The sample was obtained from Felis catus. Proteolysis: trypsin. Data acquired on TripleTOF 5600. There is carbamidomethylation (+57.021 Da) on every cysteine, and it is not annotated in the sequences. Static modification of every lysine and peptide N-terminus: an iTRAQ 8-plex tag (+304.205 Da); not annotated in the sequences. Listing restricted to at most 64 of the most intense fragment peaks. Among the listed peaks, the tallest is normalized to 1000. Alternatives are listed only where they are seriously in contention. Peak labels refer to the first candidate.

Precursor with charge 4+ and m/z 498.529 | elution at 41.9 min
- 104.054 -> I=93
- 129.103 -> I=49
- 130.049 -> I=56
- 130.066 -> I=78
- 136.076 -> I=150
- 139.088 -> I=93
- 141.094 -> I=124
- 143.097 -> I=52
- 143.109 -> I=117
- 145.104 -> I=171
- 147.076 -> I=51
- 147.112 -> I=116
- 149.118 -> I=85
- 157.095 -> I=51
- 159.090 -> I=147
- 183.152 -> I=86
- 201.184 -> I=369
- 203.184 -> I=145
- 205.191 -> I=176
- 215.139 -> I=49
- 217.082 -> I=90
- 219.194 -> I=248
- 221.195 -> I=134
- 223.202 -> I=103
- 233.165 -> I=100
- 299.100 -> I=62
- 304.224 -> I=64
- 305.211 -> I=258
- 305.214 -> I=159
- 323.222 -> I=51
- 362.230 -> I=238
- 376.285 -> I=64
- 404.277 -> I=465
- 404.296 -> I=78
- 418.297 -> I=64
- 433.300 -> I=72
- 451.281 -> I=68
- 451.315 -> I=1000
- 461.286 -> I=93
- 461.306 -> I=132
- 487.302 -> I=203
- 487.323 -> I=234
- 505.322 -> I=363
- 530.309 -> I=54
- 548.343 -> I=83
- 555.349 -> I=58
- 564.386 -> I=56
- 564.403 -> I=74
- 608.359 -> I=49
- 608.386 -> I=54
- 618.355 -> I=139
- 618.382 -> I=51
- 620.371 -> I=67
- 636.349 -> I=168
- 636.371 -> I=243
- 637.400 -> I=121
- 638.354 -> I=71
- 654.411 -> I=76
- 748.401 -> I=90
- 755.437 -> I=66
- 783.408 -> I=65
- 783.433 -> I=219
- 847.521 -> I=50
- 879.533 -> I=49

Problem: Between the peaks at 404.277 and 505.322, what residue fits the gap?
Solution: The residue matching the gap of 101.045 is threonine (T), residue mass 101.048.

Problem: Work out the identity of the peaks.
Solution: 451.315 y1+ +K, 564.403 y2+ +I, 879.533 y5+ +SNN, 404.277 b1+ +V, 505.322 b2+ +T, 636.371 b3+ +M, 783.433 b4+ +F, 487.323 b2-H2O+, 618.355 b3-H2O+, 376.285 a1+, 608.359 a3+, 755.437 a4+, 104.054 immonium M, 305.211 whole tag

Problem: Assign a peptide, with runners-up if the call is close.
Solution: {"VTMFLTDSNNIK": "very high"}

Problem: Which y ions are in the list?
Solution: y1, y2 and y5.

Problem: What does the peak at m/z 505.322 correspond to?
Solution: m/z 505.322 is b2+: the first 2 residues (VT), charge 1+.